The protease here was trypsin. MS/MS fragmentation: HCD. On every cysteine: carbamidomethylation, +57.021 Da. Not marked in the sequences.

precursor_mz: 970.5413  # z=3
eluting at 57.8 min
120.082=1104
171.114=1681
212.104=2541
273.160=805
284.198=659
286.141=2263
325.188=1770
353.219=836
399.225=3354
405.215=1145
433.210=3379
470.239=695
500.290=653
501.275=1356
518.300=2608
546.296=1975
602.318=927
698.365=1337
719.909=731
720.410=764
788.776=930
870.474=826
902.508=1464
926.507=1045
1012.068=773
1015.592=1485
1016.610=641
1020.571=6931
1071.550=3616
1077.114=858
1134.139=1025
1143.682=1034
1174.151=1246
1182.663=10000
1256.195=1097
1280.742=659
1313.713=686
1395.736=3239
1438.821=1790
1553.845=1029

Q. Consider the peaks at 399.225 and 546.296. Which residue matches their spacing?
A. Taking the difference yields 147.071, in agreement with phenylalanine (F), residue mass 147.068.

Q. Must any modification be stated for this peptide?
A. Negative.

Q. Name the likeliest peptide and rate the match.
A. LGLDFPNLPYLIDGTHKITQSNAILR (0.99)

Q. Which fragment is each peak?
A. 120.082: imm. F, 171.114: b2, 212.104: internal-PN, 284.198: b3, 286.141: internal-GLD, 325.188: internal-PNL, 399.225: b4, 433.210: internal-GLDF, 518.300: a5, 546.296: b5, 602.318: internal-PYLID, 719.909: y13²⁺, 720.410: y13²⁺ isotope, 870.474: b8, 902.508: y8, 1012.068: y18-NH3²⁺, 1015.592: y9, 1020.571: y18²⁺, 1077.114: y19²⁺, 1134.139: y20²⁺, 1143.682: y10, 1174.151: y21-NH3²⁺, 1182.663: y21²⁺, 1256.195: y22²⁺, 1280.742: y11, 1313.713: y23²⁺, 1438.821: y13, 1553.845: y14

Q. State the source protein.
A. Glutathione S-transferase Mu 2 (GSTM2, P28161), residues 53 to 78.

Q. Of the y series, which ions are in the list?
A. y8, y9, y10, y11, y13, y14, y18, y19, y20, y21, y22 and y23.